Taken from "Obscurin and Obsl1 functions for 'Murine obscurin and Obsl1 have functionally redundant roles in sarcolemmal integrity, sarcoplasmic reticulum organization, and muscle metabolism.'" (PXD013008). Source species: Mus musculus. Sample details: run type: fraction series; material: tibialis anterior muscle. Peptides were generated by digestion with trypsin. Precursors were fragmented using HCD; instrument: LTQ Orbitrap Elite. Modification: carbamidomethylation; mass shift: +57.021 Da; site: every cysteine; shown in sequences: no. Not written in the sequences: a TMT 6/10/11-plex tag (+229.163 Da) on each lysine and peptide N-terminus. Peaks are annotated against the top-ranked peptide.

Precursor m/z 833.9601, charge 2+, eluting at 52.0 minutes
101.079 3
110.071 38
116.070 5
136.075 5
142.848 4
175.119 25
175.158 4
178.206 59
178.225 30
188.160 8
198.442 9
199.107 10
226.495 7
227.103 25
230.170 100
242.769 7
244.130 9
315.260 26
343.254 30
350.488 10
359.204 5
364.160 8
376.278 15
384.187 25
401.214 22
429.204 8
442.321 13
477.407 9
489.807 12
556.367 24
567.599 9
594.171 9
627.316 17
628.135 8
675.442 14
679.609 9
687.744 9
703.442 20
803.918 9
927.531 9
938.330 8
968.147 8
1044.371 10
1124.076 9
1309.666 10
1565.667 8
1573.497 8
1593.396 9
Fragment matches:
imm H: 110.07
y1+: 175.12
intact tag: 230.17
a1+: 315.26
b1+: 343.25
y3-NH3+: 384.19
y3+: 401.21
b2+: 442.32
b3+: 556.37
y5+: 627.32
a4+: 675.44
b4+: 703.44
b6+: 927.53
Proposed sequence: LVNFHSLPEPER [99%]
PTMs: only the fixed ones
Molecular formula: C73[13C]4H120N19[15N]O21
Calculated monoisotopic mass: 1665.9041 Da
Explained intensity: 49%
Bond coverage: 8 of 11
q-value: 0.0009
Protein: Ryanodine receptor 1 (Ryr1, E9PZQ0)
Species: Mus musculus
Precursor neutral mass: 1665.906 Da
Peptide ends: one end was not made by the enzyme
Stretches of unproven order: H5-S6, P8-E9, P10-E11